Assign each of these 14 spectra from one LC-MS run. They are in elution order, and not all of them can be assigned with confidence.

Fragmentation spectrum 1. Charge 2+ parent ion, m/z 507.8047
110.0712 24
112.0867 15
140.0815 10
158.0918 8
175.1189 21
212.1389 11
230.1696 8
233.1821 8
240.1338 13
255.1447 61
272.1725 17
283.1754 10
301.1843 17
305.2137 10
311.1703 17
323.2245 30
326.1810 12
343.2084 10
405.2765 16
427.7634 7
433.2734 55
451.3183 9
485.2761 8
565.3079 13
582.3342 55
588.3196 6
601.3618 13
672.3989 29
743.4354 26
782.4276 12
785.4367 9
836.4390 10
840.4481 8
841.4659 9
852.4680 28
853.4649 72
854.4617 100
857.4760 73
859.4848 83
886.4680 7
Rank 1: [TMTpro]-QPAAAPR (confidence 0.99)
Order not shown by the fragments: P2-A3
Fragment ions:
ion	m/z
y1	175.12
y2	272.17
y3	343.21
y6	582.33
b1	433.27
b3	601.36
b4	672.40
b5	743.44
y1-NH3	158.09
y2-NH3	255.14
y3-NH3	326.18
y6-NH3	565.31
a1	405.28
internal PAA	240.13
internal PAAA	311.17
R-NH3 immonium	112.09
tag ion	305.21

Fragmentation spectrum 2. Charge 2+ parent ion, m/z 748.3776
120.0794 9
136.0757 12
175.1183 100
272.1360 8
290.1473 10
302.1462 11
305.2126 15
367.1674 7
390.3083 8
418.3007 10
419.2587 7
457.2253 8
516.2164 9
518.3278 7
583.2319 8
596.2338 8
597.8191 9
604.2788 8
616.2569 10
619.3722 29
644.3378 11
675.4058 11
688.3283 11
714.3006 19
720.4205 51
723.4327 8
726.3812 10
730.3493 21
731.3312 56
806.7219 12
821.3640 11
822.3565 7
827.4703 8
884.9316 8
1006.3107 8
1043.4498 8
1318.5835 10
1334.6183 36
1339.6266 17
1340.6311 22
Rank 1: [TMTpro]-LQEGPTSC[Carbamidomethyl]SGR (confidence 0.90)
Order not shown by the fragments: Q2-E3, G4-G10
Fragment ions:
ion	m/z
y1	175.12
y8	821.36
b1	418.30
b3	675.41
y3-NH3	302.15
a1	390.31
tag ion	305.21

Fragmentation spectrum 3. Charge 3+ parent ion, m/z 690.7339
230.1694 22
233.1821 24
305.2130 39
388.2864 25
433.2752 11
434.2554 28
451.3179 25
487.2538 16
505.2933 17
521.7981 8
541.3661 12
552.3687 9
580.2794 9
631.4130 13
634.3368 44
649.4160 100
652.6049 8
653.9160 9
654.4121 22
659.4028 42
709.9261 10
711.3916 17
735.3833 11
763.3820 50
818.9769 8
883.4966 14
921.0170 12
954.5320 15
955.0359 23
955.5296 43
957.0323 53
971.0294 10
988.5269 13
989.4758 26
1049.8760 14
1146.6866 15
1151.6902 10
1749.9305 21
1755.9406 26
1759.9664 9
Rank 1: [TMTpro]-EAEEPEK[TMTpro]PTK[TMTpro] (confidence 0.99)
Order not shown by the fragments: P5-E6
Fragment ions:
ion	m/z
y1	451.32
y2	552.37
y3	649.42
y4 2+	541.37
y6 2+	654.41
y9 2+	818.98
b1	434.26
b2	505.29
b3	634.34
b4	763.38
b6	989.48
b7 2+	711.39
y3-H2O	631.41
y7-H2O 2+	709.93
a4	735.38
internal PEK[TMTpro]	659.40
tag ion	305.21

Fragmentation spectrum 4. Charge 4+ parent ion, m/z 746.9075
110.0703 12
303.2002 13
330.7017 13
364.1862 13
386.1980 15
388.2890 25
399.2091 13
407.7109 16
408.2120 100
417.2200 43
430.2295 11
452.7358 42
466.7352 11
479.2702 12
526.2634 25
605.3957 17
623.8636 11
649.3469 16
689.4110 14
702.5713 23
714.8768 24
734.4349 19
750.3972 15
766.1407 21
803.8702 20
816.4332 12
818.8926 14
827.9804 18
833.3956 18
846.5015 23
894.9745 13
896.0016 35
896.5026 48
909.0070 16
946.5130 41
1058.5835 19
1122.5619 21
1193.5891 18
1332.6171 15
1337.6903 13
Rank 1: [TMTpro]-GEGTTTAEAAPATGSK[TMTpro]PDEPGK[TMTpro] (confidence 0.90)
Order not shown by the fragments: G1-T4, T6-A9, P11-K16, P17-D18, P20-K22
Fragment ions:
ion	m/z
y3	605.40
y3 2+	303.20
y4	734.43
y6	946.51
y12 2+	896.50
b4	649.35
b5	750.40
b9	1122.56
b10	1193.59
y16-H2O 2+	1058.58
internal PATGSK[TMTpro]	846.50

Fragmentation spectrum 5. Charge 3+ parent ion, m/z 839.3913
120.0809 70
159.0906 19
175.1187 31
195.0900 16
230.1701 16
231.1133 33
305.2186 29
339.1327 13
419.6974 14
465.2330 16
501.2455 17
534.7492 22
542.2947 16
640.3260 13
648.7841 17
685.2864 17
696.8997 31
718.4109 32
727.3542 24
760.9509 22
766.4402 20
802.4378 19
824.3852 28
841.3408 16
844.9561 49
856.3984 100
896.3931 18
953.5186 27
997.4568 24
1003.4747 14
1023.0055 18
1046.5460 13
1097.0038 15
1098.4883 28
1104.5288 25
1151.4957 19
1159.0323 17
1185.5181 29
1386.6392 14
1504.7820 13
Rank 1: [TMTpro]-YGDSEFTVQSTTGHC[Carbamidomethyl]VHMR (confidence 0.99)
Order not shown by the fragments: Y1-D3, V8-Q9, G13-C15, V16-M18
Fragment ions:
ion	m/z
y1	175.12
y4	542.29
y7	896.39
y8	997.46
y9	1098.49
y10	1185.52
b3	640.33
b4	727.35
b5	856.40
b6	1003.47
b7	1104.53
y5-NH3	685.29
y11-NH3 2+	648.78
b17-H2O 2+	1097.00
F immonium	120.08

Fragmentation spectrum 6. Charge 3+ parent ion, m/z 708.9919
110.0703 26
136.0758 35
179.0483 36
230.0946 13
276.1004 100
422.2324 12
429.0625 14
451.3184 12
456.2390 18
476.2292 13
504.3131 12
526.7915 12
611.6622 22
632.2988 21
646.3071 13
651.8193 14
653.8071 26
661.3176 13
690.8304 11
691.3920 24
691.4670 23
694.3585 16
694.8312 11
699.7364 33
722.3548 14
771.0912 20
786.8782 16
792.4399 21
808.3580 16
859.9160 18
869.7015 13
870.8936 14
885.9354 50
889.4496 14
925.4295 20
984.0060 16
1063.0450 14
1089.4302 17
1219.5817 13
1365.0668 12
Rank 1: [TMTpro]-SGEITC[Carbamidomethyl]YAMAC[Carbamidomethyl]TETAR (confidence 0.60) or something unlisted (confidence 0.40)
Fragment ions:
ion	m/z
y7	808.36
b4	691.39
b5	792.44
Y immonium	136.08

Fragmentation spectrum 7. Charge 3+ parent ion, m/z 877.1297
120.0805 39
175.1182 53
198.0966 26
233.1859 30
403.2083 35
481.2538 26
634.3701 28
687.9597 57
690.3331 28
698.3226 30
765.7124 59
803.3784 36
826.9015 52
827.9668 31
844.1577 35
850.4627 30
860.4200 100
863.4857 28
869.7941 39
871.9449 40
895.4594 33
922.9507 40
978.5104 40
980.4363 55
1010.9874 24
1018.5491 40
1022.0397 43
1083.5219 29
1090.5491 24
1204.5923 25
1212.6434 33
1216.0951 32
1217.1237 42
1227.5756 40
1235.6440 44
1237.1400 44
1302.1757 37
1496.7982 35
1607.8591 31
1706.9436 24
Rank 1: [TMTpro]-C[Carbamidomethyl]EVTEVSK[TMTpro]LDGEASINNR (confidence 0.90)
Order not shown by the fragments: C1-E2, V3-E5, S7-L9, G11-E12, A13-I15
Fragment ions:
ion	m/z
y1	175.12
y3	403.21
y8	860.42
y12	1607.86
y13	1706.94
y16 2+	1018.55
b9 2+	827.97
b12 2+	978.51

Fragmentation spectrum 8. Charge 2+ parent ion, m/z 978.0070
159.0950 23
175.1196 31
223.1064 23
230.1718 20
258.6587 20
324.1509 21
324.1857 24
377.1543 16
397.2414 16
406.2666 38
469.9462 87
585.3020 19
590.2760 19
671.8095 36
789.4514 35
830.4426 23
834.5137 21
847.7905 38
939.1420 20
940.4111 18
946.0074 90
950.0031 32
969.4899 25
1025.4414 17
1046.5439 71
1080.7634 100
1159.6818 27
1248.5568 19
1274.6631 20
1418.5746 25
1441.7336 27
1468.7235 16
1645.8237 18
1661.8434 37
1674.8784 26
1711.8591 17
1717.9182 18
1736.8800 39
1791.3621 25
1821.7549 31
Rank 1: [TMTpro]-TQM[Oxidation]LDQEELLASTR (confidence 0.90)
Order not shown by the fragments: Q2-M3, L4-D5, Q6-E7, E8-T13
Fragment ions:
ion	m/z
y1	175.12
y7	789.45
y9	1046.54
y11	1274.66
b1	406.27
b12-H2O	1661.84
precursor-CH4SO 2+	946.01
precursor-NH3 2+	969.49

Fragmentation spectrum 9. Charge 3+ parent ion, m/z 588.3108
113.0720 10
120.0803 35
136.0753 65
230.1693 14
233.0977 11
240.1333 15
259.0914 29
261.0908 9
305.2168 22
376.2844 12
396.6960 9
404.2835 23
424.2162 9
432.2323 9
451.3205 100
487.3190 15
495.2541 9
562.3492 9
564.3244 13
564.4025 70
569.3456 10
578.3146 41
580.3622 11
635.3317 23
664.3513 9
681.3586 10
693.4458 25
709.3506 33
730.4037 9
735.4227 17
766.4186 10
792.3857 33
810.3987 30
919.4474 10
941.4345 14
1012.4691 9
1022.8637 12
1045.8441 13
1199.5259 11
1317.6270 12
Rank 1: [TMTpro]-ESGMTMEELK[TMTpro] (confidence 0.99)
Order not shown by the fragments: E1-G3
Fragment ions:
ion	m/z
y1	451.32
y2	564.40
y3	693.45
b3	578.31
b4	709.35
b5	810.40
b6	941.43
b8	1199.53
b5-H2O	792.39
a4	681.36
internal MT	233.10
internal EE	259.09
internal ME	261.09
tag ion	305.22

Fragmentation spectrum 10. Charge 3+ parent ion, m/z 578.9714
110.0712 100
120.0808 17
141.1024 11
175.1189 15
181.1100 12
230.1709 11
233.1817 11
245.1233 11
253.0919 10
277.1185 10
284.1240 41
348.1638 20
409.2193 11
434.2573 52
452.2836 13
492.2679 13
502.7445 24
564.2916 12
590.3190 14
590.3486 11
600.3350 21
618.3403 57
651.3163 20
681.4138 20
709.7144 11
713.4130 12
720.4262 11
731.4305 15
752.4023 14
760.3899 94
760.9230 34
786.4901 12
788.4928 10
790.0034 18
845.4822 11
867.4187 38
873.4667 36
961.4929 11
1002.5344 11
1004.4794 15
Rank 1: [TMTpro]-EPSLHDLTEFSR (confidence 0.99)
Order not shown by the fragments: P2-S3, L7-E9, F10-S11
Fragment ions:
ion	m/z
y1	175.12
y3	409.22
y6	752.40
y7	867.42
y8	1004.48
y8 2+	502.74
b1	434.26
b3	618.34
b4	731.43
y2-NH3	245.12
b3-H2O	600.34
b4-H2O	713.41
b8-H2O 2+	590.32
a3	590.35
internal HD	253.09
internal EF	277.12
H immonium	110.07
F immonium	120.08

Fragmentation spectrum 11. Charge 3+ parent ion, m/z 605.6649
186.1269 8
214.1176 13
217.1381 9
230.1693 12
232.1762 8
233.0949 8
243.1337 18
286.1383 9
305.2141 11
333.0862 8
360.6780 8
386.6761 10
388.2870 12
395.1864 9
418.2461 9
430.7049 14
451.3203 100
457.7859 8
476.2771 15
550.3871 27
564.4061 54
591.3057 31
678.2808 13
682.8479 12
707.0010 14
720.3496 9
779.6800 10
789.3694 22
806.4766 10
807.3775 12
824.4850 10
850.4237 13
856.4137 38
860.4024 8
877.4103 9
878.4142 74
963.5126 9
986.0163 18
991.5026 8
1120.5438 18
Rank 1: [TMTpro]-GNDESAIEMIK[TMTpro] (confidence 0.99)
Order not shown by the fragments: G1-N2
Fragment ions:
ion	m/z
y1	451.32
y2	564.41
y4	824.49
b2	476.28
b3	591.31
b4	720.35
b5	807.38
b6	878.41
b7	991.50
b8	1120.54
y4-H2O	806.48
b5-H2O	789.37
b6-H2O	860.40
a6	850.42
a7	963.51
internal IE	243.13
tag ion	305.21

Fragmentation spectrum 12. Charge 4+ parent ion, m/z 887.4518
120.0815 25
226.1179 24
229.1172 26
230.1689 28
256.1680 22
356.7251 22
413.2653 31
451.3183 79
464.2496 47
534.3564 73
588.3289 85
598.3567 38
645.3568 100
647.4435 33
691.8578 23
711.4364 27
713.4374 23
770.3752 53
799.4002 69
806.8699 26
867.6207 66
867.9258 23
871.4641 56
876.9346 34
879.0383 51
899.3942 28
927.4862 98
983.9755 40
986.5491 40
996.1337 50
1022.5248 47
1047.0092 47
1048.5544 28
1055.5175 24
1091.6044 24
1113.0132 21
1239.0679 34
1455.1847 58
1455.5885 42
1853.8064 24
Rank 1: [TMTpro]-GPEGPQGPPGHQGPPGPDEC[Carbamidomethyl]EILDIIM[Oxidation]K[TMTpro] (confidence 0.90)
Order not shown by the fragments: G1-E3, P5-G7, P8-P14, P15-E19, C20-I25
Fragment ions:
ion	m/z
y1	451.32
y2	598.36
y3	711.44
b3	588.33
b4	645.36
b7	927.49
b14 2+	799.40
b19 2+	1047.01
y2-CH4SO	534.36
y3-CH4SO	647.44
b16-NH3 2+	867.93
b22-H2O 2+	1239.07

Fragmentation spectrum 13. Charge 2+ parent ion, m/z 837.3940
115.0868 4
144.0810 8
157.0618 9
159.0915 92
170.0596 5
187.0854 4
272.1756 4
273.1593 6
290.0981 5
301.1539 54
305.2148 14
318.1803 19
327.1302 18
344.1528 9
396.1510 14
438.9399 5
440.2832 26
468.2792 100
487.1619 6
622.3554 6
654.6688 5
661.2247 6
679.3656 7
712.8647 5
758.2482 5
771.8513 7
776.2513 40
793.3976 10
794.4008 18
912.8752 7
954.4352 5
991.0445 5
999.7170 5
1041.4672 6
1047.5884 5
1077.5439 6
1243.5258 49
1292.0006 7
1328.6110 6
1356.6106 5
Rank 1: [TMTpro]-YPGGDC[Carbamidomethyl]SSDIWI (confidence 0.99)
Order not shown by the fragments: P2-G3, G4-D5, S8-D9, W11-I12
Fragment ions:
ion	m/z
y2	318.18
b1	468.28
b3	622.36
b5	794.40
b6	954.44
b7	1041.47
b9	1243.53
b10	1356.61
a1	440.28
a10	1328.61
internal SSD	290.10
internal PGGD	327.13
internal PGGDC[Carbamidomethyl]	487.16
W immonium	159.09
tag ion	305.21

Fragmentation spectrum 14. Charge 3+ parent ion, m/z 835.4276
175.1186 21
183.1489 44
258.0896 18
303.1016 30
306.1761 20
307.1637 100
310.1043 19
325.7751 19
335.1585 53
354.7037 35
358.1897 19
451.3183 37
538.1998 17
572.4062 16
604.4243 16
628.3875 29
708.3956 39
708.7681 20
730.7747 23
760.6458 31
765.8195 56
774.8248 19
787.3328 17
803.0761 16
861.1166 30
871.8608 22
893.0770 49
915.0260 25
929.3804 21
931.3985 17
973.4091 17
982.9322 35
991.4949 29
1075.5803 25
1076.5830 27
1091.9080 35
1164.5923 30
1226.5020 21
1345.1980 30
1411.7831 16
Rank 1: [Acetyl]-MEGLEENGGVVQVGELLPC[Carbamidomethyl]K[TMTpro] (confidence 0.60) or something unlisted (confidence 0.40)
Fragment ions:
ion	m/z
y1	451.32
y2 2+	306.18
y3	708.40
y3 2+	354.70
b2	303.10

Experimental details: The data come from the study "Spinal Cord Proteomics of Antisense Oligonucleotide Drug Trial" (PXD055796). Organism of origin: Homo sapiens. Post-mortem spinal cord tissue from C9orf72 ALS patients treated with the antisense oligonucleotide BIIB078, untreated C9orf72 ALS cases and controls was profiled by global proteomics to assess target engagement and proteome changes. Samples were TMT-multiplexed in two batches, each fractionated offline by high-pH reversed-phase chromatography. Sample details: run type: fraction series; material: spinal cord tissue; extract: high-pH reversed-phase peptide fraction; fraction: 60. Proteins were subjected to digestion with trypsin. Precursors were fragmented using HCD; instrument: Orbitrap Astral.